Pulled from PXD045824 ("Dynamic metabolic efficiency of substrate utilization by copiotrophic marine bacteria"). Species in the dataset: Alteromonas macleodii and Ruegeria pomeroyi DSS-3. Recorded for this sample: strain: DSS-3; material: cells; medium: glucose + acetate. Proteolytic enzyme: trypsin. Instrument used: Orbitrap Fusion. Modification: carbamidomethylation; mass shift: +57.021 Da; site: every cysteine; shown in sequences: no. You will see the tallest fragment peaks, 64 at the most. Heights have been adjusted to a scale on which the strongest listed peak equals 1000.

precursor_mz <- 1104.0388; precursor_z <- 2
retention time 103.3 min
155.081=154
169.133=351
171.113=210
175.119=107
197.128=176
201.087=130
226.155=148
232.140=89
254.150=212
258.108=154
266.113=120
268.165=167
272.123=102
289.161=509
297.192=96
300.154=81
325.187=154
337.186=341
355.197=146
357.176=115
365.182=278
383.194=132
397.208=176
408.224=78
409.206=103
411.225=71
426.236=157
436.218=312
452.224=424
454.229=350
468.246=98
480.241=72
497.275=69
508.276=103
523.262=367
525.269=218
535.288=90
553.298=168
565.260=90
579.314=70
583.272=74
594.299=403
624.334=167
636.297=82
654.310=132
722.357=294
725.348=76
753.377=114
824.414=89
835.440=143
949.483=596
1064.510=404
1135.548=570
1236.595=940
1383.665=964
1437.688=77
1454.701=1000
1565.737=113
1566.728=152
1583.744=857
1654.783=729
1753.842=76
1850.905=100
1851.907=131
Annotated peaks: 155.08 GP internal; 169.13 PV-CO internal; 171.11 b2; 175.12 y1; 197.13 PV internal; 201.09 AE internal; 232.14 y2; 254.15 GPV internal; 258.11 AEG internal; 268.17 PVA internal; 272.12 AEA internal; 289.16 y3; 300.15 b3; 325.19 GPVA internal; 357.18 b4; 383.19 EGPV internal; 397.21 PVAE internal; 426.24 a5; 436.22 b5-H2O; 452.22 y4; 454.23 b5; 468.25 PVAEA internal; 523.26 y5; 535.29 b6-H2O; 553.30 b6; 594.30 y6; 624.33 b7; 722.36 y7; 753.38 b8; 824.41 b9; 835.44 y8; 949.48 y9; 1064.51 y10; 1135.55 y11; 1236.60 y12; 1383.67 y13; 1454.70 y14; 1565.74 y15-H2O; 1566.73 y15-NH3; 1583.74 y15; 1654.78 y16; 1753.84 y17; 1850.91 y18; 1851.91 y18+i
Shortlist:
#1 VAEGPVAEAFTADNLQAAYGGR | high, 99%
Calculated monoisotopic mass: 2206.0655 Da
Error: -1.1 ppm
Intensity explained: 84%
Backbone bonds with an ion: 20 of 21
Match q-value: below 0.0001
Observed mass: 2206.063 Da
Residues whose order the peaks leave open: V1-A2